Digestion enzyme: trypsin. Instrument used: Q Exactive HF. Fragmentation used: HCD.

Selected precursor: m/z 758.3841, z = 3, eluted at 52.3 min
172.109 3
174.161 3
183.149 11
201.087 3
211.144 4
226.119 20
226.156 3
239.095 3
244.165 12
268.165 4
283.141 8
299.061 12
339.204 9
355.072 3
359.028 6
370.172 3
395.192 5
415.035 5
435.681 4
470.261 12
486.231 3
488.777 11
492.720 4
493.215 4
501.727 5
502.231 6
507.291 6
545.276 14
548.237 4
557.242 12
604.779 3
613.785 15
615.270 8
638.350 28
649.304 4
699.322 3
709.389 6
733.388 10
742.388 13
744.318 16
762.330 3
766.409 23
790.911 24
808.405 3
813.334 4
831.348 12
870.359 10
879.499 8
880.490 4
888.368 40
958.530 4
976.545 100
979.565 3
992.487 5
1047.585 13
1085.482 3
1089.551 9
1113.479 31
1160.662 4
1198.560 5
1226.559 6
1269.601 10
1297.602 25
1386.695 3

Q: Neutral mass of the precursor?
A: Using (m/z − 1.00728) × 3, the mass is 2272.130 Da.

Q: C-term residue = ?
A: That is lysine (K).

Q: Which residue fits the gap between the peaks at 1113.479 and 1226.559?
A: Gap: 113.080 | Match: leucine or isoleucine (L/I) | Residue mass: 113.084

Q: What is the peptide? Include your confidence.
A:
1) REEAEESGPQLAPLGAPAPEPK: confident, 99%

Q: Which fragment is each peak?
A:
mz,ion
183.149,int PL-28
201.087,int EA
211.144,int PL
226.119,int PQ
226.156,y(2)-18
244.165,y(2)
268.165,int PLG
283.141,int GPQ
339.204,int PQL
370.172,int SGPQ
395.192,int PAPE
435.681,b(8)-18^2
470.261,y(4)
486.231,b(4)
488.777,y(10)^2
493.215,b(9)^2
507.291,int PQLAP
548.237,b(10)-18^2
557.242,b(10)^2
604.779,b(11)-18^2
613.785,b(11)^2
615.270,b(5)
638.350,y(6)
649.304,b(12)^2
709.389,y(7)
744.318,b(6)
766.409,y(8)
813.334,b(7)-18
831.348,b(7)
870.359,b(8)-18
879.499,y(9)
888.368,b(8)
958.530,y(10)-18
976.545,y(10)
1047.585,y(11)
1085.482,a(10)
1113.479,b(10)
1160.662,y(12)
1226.559,b(11)
1269.601,a(12)
1297.602,b(12)

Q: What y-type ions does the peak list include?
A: y2, y4, y6, y7, y8, y9, y10, y11 and y12.

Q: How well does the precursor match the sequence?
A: Theoretical m/z = 758.3851, thus error = -1.3 ppm.

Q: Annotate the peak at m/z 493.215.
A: m/z 493.215, ion b(9)^2, the first 9 residues (REEAEESGP), charge 2+.

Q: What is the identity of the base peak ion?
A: Peak at m/z 976.545, assigned y(10): the last 10 residues (PLGAPAPEPK), charge 1+.